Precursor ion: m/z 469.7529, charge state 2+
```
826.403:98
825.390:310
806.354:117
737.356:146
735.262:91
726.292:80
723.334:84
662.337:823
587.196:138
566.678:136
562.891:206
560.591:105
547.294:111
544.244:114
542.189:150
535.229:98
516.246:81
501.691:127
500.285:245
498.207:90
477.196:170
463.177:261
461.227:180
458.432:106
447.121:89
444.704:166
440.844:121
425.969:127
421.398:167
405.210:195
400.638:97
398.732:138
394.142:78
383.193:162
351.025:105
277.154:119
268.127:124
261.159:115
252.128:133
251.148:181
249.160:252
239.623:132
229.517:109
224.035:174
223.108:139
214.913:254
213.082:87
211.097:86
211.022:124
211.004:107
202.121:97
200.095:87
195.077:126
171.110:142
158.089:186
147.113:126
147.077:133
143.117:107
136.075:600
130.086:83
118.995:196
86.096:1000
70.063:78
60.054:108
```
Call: LYDVETAK
Certainty: likely, 80%
Fragment annotation: 86.096 immonium L/I; 130.086 y1-NH3; 136.075 immonium Y; 147.113 y1; 249.160 a2; 277.154 b2; 461.227 precursor-NH3^2; 662.337 y6; 825.390 y7

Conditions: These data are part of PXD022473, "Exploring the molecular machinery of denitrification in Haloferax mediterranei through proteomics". The specimen is from Haloferax mediterranei ATCC 33500. Recorded for this sample: strain: R-4 (ATCC 33500); material: membrane fraction (detergent micelles); genotype: wild type; treatment: anaerobic with 50 mM nitrate (denitrifying); time: 6 days anaerobic incubation; medium: 20% salt water with 0.5% yeast extract; extract: Triton X-100 solubilised membrane proteins; method: reversed-phase peptide LC, positive ESI QTOF, Auto MS/MS. The protease here was trypsin. Which fragmentation method? CID.